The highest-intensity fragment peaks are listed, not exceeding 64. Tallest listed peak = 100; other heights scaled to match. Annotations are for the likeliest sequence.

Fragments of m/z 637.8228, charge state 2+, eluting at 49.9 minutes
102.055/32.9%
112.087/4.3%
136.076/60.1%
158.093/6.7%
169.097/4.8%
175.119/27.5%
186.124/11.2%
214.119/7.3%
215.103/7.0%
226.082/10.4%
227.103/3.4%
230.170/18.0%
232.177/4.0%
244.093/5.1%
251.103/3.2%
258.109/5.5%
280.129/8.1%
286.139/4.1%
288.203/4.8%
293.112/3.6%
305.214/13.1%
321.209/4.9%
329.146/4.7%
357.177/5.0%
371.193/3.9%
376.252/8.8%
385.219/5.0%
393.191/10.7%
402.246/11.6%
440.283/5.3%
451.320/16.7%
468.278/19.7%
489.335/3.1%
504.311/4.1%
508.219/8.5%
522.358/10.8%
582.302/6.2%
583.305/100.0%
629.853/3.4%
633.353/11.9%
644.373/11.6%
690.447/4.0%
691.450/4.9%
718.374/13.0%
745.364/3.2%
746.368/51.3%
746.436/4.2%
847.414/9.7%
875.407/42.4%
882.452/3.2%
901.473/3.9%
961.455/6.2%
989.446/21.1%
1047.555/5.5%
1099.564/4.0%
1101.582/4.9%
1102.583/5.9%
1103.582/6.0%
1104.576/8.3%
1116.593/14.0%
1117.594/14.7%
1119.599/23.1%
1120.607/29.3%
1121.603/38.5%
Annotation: {"immonium Y": 136.076, "y1": 175.119, "cleaved tag": 305.214, "y3": 393.191, "b1": 376.252, "y4": 508.219, "y1-17": 158.093, "immonium R-17": 112.087, "b5": 882.452, "b2": 489.335}
Suggested sequence: (tmtpro)-ALYDDMSR, 0.95
Modified residues: a TMTpro tag on the N-terminus; Bonds covered: 5 of 7; Order not shown by the fragments: Y3-D4, M6-S7

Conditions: In terms of species, the sample is from Arabidopsis thaliana. Sample conditions: material: seedlings; medium: MS solid medium. The digesting enzyme was trypsin. The peptide ions were fragmented by HCD; the mass spectrometer was Q Exactive HF.